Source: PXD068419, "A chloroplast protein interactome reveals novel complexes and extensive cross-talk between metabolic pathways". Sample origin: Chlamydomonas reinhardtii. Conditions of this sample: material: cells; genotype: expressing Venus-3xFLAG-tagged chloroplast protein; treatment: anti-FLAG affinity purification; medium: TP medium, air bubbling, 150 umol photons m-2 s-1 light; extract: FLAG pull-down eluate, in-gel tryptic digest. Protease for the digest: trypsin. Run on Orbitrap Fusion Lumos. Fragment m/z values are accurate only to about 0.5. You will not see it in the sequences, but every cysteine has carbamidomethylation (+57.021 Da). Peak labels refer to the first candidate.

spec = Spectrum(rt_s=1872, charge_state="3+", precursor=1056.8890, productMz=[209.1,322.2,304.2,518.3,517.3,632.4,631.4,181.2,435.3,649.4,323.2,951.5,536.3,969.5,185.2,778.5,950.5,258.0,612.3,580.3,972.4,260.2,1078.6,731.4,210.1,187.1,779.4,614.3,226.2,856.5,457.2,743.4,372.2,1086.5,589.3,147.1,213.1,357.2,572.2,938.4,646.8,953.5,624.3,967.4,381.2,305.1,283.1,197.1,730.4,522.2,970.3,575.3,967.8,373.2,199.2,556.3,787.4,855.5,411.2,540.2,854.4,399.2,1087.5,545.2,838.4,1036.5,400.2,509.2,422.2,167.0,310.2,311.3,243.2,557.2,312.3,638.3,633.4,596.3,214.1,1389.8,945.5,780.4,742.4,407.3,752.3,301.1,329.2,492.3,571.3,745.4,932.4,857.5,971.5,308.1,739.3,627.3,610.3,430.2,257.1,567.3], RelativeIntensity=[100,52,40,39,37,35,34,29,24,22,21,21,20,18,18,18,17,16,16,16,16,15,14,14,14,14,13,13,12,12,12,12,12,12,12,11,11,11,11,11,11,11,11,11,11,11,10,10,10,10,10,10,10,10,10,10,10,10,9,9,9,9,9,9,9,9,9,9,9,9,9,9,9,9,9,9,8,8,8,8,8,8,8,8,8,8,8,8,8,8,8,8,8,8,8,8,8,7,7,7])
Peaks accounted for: 147.1 -> y1; 260.2 -> y2; 517.3 -> y5; 632.4 -> y6; 731.4 -> y7; 1036.5 -> y10; 209.1 -> b2; 322.2 -> b3; 435.3 -> b4; 536.3 -> b5; 649.4 -> b6; 778.5 -> b7; 950.5 -> b9; 1078.6 -> b10; 589.3 -> b11^2; 1389.8 -> b13; 243.2 -> y2-17; 372.2 -> y3-17; 614.3 -> y6-18; 304.2 -> b3-18; 518.3 -> b5-18; 631.4 -> b6-18; 932.4 -> b9-18; 181.2 -> a2; 407.3 -> a4; 633.4 -> y6 13C
Top candidate: HAILTIEGDKVLVIDVNSTNGTM(ox)VN(deam)GAEIK
Chance of being right: 0.90
PTMs: oxidation on M23 and deamidation on N25
Molecular formula: C136H230N36O48S
Calculated monoisotopic mass: 3167.6384 Da
Explained intensity: 44%
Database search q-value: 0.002
Source protein: Uncharacterized protein (CHLRE_12g534450v5, A8IVP1)
Position in protein: 85-114
Species: Chlamydomonas reinhardtii
Precursor neutral mass: 3167.645 Da
Order not shown by the fragments: H1-A2, G8-D9, L12-V13, I14-N20, G21-M23, G26-E28